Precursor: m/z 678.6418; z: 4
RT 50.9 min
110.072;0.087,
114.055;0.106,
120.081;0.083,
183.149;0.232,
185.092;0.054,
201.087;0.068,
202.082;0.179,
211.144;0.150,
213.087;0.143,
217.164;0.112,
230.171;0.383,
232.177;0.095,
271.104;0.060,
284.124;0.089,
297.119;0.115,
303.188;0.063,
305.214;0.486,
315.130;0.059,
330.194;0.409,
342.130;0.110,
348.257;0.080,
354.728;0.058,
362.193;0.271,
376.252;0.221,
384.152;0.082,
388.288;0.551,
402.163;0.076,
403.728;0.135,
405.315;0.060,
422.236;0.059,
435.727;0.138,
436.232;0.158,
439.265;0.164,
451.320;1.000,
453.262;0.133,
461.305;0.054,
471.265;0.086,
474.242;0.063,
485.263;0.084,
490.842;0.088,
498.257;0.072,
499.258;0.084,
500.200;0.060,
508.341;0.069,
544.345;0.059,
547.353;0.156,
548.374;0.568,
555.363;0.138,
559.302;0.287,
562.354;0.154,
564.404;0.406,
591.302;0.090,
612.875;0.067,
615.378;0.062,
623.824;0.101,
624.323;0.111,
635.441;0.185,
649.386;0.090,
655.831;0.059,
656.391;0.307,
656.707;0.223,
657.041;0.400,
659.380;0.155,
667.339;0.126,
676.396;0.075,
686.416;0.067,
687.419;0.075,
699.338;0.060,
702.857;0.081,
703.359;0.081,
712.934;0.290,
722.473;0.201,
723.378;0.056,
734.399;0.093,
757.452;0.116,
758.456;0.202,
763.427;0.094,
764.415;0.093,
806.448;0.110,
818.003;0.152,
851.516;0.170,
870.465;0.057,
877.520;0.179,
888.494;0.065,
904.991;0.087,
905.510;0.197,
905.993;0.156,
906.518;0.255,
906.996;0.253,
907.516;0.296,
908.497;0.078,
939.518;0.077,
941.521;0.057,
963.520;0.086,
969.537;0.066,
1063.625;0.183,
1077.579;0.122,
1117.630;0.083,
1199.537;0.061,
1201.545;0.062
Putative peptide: [+42.0106]-ASNSEK[+304.2071]NPLLSDEK[+304.2071]PK[+304.2071]
ID confidence: secure, 99%
Other contenders: none close
Mods: acetylation on the N-terminus, a TMTpro tag on K6, a TMTpro tag on K14 and a TMTpro tag on K16
Elemental formula: C100[13C]21H202N24[15N]6O38
Error: +2.1 ppm
Matched intensity: 26%
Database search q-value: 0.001
Neutral mass: 2710.538 Da
Explained peaks: 114.055: b1, 201.087: b2, 297.119: b3-H2O, 305.214: tag ion, 315.130: b3, 384.152: b4-H2O, 402.163: b4, 451.320: y1, 490.842: y3^2+, 548.374: y2, 555.363: y4^2+, 612.875: y5^2+, 649.386: SEK[+304.2071] internal, 656.391: y6^2+, 676.396: EK[+304.2071]N internal, 712.934: y7^2+, 763.427: NSEK[+304.2071] internal, 764.415: SDEK[+304.2071] internal, 818.003: y9^2+
Likely co-fragmented peptide: [+304.2071]-RM[+15.9949]DFVPDESAIK[+304.2071]/3 at m/z 678.04, with 564.404: y2, 635.441: y3, 722.473: y4, 723.378: b3, 851.516: y5

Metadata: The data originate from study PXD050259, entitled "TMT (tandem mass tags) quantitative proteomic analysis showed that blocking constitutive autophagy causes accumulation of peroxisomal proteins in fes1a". Derived from Arabidopsis thaliana. Recorded for this sample: material: seedlings; medium: MS solid medium. Proteolysis was carried out with trypsin. Instrument: Q Exactive HF (fragmentation by HCD).